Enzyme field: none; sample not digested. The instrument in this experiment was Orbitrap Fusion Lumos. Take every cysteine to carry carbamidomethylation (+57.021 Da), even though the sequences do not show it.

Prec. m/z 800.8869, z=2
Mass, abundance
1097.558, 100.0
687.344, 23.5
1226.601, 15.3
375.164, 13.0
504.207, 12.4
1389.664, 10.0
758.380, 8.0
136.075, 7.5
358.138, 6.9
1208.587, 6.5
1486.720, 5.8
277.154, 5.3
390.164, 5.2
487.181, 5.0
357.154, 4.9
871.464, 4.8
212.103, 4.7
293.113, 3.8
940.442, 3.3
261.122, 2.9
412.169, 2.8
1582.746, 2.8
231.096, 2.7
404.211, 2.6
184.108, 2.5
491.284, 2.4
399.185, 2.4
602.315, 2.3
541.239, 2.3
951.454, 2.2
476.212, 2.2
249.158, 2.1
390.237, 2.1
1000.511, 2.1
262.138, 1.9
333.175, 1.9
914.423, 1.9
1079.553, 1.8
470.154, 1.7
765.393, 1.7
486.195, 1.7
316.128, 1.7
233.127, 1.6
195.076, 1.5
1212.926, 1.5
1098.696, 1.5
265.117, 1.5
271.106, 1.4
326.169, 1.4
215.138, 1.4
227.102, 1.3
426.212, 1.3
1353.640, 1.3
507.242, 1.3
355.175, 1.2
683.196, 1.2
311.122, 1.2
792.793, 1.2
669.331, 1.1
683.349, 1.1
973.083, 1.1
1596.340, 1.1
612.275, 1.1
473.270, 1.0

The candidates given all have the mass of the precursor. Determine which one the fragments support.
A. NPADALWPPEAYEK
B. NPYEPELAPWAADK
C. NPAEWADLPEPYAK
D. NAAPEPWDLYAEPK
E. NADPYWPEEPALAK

NPYEPELAPWAADK, listed as B. The counts of b and y ions that match are 4 for A, 15 for B, 3 for C, 1 for D and 2 for E.

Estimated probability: 0.99
Peak labels: 136.075 -> imm(Y); 184.108 -> a2; 195.076 -> b2-17; 212.103 -> b2; 227.102 -> internal-EP; 233.127 -> internal-PY-28; 261.122 -> internal-PY; 262.138 -> y2; 265.117 -> internal-YE-28; 293.113 -> internal-YE; 333.175 -> y3; 355.175 -> internal-APW; 357.154 -> b3-18; 358.138 -> b3-17; 375.164 -> b3; 390.164 -> internal-PYE; 404.211 -> y4; 426.212 -> internal-APWA; 476.212 -> a4; 486.195 -> b4-18; 487.181 -> b4-17; 504.207 -> b4; 541.239 -> internal-PWAAD; 669.331 -> y6-18; 687.344 -> y6; 758.380 -> y7; 871.464 -> y8; 914.423 -> b8; 1000.511 -> y9; 1079.553 -> y10-18; 1097.558 -> y10; 1208.587 -> y11-18; 1226.601 -> y11; 1389.664 -> y12; 1486.720 -> y13